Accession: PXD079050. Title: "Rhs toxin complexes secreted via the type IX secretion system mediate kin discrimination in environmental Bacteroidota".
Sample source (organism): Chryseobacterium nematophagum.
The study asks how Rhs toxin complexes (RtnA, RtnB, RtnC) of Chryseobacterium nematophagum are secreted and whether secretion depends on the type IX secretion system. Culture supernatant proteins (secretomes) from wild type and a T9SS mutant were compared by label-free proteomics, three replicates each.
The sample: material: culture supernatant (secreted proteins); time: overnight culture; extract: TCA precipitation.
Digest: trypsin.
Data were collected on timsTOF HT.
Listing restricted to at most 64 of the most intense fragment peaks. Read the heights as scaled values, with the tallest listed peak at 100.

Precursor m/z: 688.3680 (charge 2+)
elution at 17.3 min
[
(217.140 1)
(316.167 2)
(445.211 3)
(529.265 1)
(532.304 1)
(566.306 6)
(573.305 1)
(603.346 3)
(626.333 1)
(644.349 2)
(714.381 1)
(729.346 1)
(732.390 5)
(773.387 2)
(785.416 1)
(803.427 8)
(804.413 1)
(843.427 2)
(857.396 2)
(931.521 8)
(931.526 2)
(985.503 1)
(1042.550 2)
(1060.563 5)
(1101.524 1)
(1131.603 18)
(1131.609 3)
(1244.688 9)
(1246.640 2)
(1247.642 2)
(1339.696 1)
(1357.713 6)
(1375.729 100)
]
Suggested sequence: MLAEKAEAEQKK
Probability: 0.99
PTMs: none
Monoisotopic mass: 1374.7177 Da
Error: +2.7 ppm
Intensity explained: 88%
Bond coverage: 9 of 11
Protein: peptidylprolyl isomerase (D1632_09790, A0A3M7LFE4)
Precursor neutral mass: 1374.721 Da
Residues the ladder does not order: E9-Q10
Peak labels: 532.304 [y(4)], 603.346 [y(5)], 732.390 [y(6)], 803.427 [y(7)], 931.521 [y(8)], 1060.563 [y(9)], 1131.603 [y(10)], 566.306 [y(10)^2+], 1244.688 [y(11)], 316.167 [b(3)], 445.211 [b(4)], 573.305 [b(5)], 644.349 [b(6)], 773.387 [b(7)], 1101.524 [b(10)], 714.381 [y(6)-18], 785.416 [y(7)-18], 1042.550 [y(9)-18], 626.333 [b(6)-18], 217.140 [a(2)], 1375.729 [prec]